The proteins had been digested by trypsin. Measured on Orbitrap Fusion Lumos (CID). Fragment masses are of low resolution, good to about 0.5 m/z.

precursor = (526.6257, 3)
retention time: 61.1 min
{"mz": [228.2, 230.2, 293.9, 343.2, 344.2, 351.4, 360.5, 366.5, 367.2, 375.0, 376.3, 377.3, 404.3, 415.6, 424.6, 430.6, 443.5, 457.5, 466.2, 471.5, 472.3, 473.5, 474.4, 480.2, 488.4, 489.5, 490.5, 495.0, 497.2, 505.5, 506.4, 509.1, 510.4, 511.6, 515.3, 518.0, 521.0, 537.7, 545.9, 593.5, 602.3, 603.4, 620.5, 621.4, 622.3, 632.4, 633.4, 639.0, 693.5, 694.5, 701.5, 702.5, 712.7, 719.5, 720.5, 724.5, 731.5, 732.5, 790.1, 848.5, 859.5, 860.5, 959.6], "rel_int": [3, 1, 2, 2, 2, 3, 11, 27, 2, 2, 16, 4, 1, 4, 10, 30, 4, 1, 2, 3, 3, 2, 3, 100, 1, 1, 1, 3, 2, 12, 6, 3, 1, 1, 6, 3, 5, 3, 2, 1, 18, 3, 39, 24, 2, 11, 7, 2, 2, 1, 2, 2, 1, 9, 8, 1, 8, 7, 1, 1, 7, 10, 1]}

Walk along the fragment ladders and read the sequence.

For the precursor at m/z 526.6257 in charge state 3+, the neutral mass is 1576.855 Da.

y series, read from the C-terminus, starting from water plus a proton (19.018):
y1 376.3: +357.3 = K(+229.16)
y2 505.5: +129.2 = E
y3 620.5: +115.0 = D
y4 719.5: +99.0 = V
Last y ion to whole peptide (MH+): 858.4 = a gap (residues unknown)

Reading the b ions from the N-terminus, with a proton (1.007) as the start:
b? 632.4: +631.4 = a gap (residues unknown)
b? 731.5: +99.1 = V
b? 859.5: +128.0 = Q

These steps get as far as [631.4 Da]VQVDEK(tmt), leaving the gaps open.

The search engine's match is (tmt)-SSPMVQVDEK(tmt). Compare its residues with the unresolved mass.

(tmt)-SSPM accounts for the 631.4 gap (calc. 631.320).
Total: 1576.854 Da calculated, 1576.855 Da from the precursor.

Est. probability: 99%
Annotation: 376.3 y1 | 505.5 y2 | 620.5 y3 | 719.5 y4 | 360.5 y4++ | 424.6 y5++ | 632.4 b4 | 731.5 b5 | 366.5 b5++ | 859.5 b6 | 430.6 b6++ | 480.2 b7++ | 701.5 y4-H2O | 702.5 y4-NH3 | 377.3 y1 M+1